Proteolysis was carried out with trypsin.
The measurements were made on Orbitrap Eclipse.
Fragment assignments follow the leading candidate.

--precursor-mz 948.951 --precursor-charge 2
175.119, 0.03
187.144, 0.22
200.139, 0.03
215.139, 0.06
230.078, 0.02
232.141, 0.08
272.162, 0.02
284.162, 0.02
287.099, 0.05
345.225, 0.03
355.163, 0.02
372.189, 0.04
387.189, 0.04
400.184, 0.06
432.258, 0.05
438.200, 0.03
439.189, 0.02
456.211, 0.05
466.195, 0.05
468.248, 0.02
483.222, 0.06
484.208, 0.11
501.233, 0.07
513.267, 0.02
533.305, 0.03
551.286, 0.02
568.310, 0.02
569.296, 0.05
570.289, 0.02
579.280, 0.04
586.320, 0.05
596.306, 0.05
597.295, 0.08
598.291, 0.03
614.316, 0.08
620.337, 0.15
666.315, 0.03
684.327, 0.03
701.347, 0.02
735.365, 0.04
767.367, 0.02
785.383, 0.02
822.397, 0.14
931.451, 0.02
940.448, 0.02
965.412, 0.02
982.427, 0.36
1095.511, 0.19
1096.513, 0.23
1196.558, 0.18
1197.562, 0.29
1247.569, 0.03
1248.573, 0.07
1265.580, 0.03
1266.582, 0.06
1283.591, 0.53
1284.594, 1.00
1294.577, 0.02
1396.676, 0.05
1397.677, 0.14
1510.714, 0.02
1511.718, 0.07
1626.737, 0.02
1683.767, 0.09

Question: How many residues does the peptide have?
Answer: 18 residues in total.

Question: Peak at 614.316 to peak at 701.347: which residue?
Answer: The distance between the peaks is 87.031, which fits the residue mass of serine (S), 87.032.

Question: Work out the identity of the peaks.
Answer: 175.119 = y1 | 232.141 = y2 | 345.225 = y3 | 432.258 = y4 | 533.305 = y5 | 620.337 = y6 | 735.365 = y7 | 822.397 = y8 | 982.427 = y9 | 1095.511 = y10 | 1196.558 = y11 | 1283.591 = y12 | 1396.676 = y13 | 1510.714 = y14 | 215.139 = b2 | 272.162 = b3 | 387.189 = b4 | 501.233 = b5 | 614.316 = b6 | 701.347 = b7 | 1265.580 = y12-H2O | 483.222 = b5-H2O | 484.208 = b5-NH3 | 596.306 = b6-H2O | 684.327 = b7-NH3 | 187.144 = a2 | 586.320 = a6 | 940.448 = p-NH3^2 | 230.078 = int. DN | 287.099 = int. GDN | 400.184 = int. LGDN | 1096.513 = y10+i

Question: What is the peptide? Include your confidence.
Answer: TLGDNISTLC[Carbamidomethyl]SDSTSLGR
Posterior probability: 99%
Also possible: nothing close

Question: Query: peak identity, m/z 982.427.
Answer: Peak at m/z 982.427, assigned y9: the last 9 residues (CSDSTSLGR), charge 1+.

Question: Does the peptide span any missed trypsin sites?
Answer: No missed sites.